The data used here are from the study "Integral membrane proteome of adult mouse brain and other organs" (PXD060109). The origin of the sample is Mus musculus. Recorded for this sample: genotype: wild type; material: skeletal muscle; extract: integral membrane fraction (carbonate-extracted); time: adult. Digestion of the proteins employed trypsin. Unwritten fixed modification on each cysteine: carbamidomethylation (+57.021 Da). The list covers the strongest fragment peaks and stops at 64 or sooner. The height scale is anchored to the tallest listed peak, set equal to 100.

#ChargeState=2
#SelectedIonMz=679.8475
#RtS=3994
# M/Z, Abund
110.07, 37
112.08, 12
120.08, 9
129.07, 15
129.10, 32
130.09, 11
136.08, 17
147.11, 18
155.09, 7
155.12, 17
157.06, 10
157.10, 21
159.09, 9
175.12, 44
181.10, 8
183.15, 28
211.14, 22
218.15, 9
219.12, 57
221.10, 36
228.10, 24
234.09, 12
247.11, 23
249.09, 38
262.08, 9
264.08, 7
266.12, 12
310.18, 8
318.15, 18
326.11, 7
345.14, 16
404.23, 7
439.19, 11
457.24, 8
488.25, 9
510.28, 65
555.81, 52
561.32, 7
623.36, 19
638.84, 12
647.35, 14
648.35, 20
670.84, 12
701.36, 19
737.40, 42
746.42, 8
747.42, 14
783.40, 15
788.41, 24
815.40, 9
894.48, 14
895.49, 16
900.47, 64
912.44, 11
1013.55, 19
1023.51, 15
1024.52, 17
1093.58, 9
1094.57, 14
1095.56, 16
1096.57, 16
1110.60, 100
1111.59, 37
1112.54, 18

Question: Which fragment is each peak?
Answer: [(175.12, "y1 +R"), (510.28, "y4 +PTH"), (623.36, "y5 +L"), (737.40, "y6 +N"), (900.47, "y7 +Y"), (1013.55, "y8 +L"), (1110.60, "y9 +P"), (555.81, "y9++"), (249.09, "b2 +M[Oxidation]T"), (1093.58, "y9-NH3"), (221.10, "a2"), (318.15, "a3"), (670.84, "prec-H2O++"), (183.15, "internal PL-CO"), (211.14, "internal PL"), (488.25, "internal PLYN"), (110.07, "H immonium"), (136.08, "Y immonium")]

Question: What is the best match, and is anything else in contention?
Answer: M[Oxidation]TPLYNLPTHR (confidence 0.99)

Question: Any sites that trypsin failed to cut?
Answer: There are none.

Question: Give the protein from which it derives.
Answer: Ryanodine receptor 1 (Ryr1, E9PZQ0), residues 3639 to 3649.